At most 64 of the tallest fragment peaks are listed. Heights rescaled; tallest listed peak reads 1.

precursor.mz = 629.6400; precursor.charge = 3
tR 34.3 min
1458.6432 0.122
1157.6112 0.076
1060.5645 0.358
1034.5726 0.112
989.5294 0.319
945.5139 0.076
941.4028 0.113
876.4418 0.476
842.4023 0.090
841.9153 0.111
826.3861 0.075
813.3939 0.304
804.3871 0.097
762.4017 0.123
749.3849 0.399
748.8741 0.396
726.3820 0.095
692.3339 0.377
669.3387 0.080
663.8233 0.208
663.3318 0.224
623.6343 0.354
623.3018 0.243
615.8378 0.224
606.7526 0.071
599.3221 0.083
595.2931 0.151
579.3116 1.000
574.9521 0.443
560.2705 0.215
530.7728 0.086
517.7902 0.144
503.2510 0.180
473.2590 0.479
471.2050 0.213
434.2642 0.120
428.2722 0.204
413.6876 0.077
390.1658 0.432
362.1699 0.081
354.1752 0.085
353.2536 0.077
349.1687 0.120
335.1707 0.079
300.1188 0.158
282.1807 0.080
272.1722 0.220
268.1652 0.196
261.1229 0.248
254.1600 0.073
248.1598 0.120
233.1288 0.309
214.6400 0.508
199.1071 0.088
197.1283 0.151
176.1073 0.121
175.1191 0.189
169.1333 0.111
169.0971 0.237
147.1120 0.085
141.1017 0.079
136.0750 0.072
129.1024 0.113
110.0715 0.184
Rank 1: (ac)-YGQLGHEDTTSLDRPR
ID confidence: 0.99
Molecular formula: C79H123N25O29
From protein: RCC1 domain-containing protein 1 (RCCD1, A6NED2)
Position in protein: 329-344
Taxon: Homo sapiens
Observed mass: 1885.898 Da
Order taken from the database: Y1-Q3, T9-D13
Interpreted peaks:
H immonium 110.0715
Y immonium 136.0750
y(1) 175.1191
y(3)^2 214.6400
y(2)-H2O 254.1600
y(2) 272.1722
y(3) 428.2722
y(8)^2 473.2590
y(9)^2 530.7728
y(10)^2 595.2931
p-H2O^3 623.6343
y(11)^2 663.8233
y(12)^2 692.3339
y(6)-NH3 726.3820
y(13)^2 748.8741
y(14)-NH3^2 804.3871
y(8) 945.5139

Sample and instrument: Sample from Homo sapiens. Digestion protease: trypsin. The experiment used HCD for fragmentation.